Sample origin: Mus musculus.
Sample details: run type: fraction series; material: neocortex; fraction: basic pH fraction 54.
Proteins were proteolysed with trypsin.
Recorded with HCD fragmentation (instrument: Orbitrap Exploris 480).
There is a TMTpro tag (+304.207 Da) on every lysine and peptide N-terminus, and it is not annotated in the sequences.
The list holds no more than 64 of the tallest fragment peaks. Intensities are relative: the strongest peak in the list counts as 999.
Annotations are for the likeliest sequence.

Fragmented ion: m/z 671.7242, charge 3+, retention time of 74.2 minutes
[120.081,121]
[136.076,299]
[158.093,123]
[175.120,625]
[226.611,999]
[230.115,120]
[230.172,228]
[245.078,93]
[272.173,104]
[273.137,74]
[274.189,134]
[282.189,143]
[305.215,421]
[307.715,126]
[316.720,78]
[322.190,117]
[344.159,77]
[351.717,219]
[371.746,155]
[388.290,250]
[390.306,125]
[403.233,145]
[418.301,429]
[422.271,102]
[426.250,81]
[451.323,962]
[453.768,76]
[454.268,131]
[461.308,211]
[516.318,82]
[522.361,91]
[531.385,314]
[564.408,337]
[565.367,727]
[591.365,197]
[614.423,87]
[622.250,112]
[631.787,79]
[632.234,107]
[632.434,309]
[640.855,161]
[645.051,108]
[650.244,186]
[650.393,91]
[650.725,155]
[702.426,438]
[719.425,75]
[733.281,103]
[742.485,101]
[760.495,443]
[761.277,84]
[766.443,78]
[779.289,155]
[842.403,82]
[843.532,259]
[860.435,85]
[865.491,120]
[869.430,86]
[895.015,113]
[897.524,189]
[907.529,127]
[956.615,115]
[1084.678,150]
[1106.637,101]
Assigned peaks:
451.323,y1
565.367,y2
702.426,y3
351.717,y3++
865.491,y4
1106.637,y6
418.301,b1
531.385,b2
632.434,b3
760.495,b4
907.529,b5
614.423,b3-H2O
742.485,b4-H2O
843.532,b5-CH4SO
956.615,b6-CH4SO
1084.678,b7-CH4SO
390.306,a1
650.393,prec-CH4SO+++
136.076,immonium Y
305.215,cleaved tag
650.725,prec-CH4SO+++ isotope
First choice: IITQM[Oxidation]LQYHNK, 0.99
Molecular formula: C78[13C]14H151N19[15N]4O24S
Calculated monoisotopic mass: 2012.1374 Da
Precursor mass error: +6.6 ppm
Explained intensity: 47%
Backbone bonds with an ion: 9 of 10
Protein's organism: Mus musculus
Measured neutral mass: 2012.151 Da